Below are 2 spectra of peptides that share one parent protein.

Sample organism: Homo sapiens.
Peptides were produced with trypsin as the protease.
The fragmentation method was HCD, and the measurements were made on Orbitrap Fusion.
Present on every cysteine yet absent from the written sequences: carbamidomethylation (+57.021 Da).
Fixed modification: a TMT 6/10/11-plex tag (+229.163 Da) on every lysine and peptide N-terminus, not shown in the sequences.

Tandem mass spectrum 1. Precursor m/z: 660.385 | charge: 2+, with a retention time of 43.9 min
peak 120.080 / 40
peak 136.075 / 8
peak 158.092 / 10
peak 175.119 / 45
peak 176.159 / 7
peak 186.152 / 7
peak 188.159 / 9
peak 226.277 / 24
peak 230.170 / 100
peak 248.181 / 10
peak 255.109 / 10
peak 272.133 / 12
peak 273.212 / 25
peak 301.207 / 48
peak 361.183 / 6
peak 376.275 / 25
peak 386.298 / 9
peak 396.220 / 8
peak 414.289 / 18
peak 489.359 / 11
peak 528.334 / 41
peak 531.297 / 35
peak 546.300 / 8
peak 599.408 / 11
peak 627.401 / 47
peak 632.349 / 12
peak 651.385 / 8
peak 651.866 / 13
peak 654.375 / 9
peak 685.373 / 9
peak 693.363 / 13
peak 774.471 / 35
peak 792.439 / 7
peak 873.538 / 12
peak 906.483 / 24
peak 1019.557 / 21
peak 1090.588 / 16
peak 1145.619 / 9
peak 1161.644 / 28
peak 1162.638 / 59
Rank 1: AINVFVSANR
Confidence: 0.99
Fragment ions: 120.080 [imm. F], 158.092 [y1-NH3], 175.119 [y1], 230.170 [whole tag], 272.133 [y2-NH3], 273.212 [a1], 301.207 [b1], 386.298 [a2], 414.289 [b2], 528.334 [b3], 546.300 [y5], 599.408 [a4], 627.401 [b4], 651.385 [precursor-H2O²⁺], 651.866 [precursor-NH3²⁺], 693.363 [y6], 774.471 [b5], 792.439 [y7], 873.538 [b6], 906.483 [y8], 1019.557 [y9]

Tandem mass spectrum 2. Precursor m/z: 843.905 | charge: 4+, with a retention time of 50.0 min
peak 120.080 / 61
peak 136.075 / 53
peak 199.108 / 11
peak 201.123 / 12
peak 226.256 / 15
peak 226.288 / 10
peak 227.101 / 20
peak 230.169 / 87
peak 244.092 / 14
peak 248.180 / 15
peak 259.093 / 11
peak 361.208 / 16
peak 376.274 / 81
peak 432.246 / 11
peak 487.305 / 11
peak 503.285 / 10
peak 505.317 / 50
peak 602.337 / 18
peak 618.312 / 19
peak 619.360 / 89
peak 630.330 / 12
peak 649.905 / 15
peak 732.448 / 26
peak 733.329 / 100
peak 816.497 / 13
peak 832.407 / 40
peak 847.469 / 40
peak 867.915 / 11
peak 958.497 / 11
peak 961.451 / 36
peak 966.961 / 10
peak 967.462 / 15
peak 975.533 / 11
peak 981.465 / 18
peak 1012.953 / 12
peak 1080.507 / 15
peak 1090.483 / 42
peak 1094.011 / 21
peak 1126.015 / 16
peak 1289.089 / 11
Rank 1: MAADDVEEYM[Oxidation]IERPEPEFQDLNEK
Confidence: 0.99
Fragment ions: 120.080 [imm. F], 136.075 [imm. Y], 199.108 [internal-PE-CO], 227.101 [internal-PE], 230.169 [whole tag], 244.092 [internal-QD], 259.093 [internal-EE], 361.208 [b1], 376.274 [y1], 432.246 [b2], 487.305 [y2-H2O], 503.285 [b3], 505.317 [y2], 602.337 [y3-NH3], 618.312 [b4], 619.360 [y3], 732.448 [y4], 733.329 [b5], 832.407 [b6], 847.469 [y5], 958.497 [y6-NH3], 961.451 [b7], 975.533 [y6], 1012.953 [b15²⁺], 1090.483 [b8], 1126.015 [b17²⁺]

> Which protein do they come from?
Programmed cell death protein 10 (PDCD10, Q9BUL8).

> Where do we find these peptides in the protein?
MAADDVEEYMIERPEPEFQDLNEK (83-106), AINVFVSANR (187-196).

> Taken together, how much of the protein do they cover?
The peptides cover 34 of the 212 residues, i.e. 16%.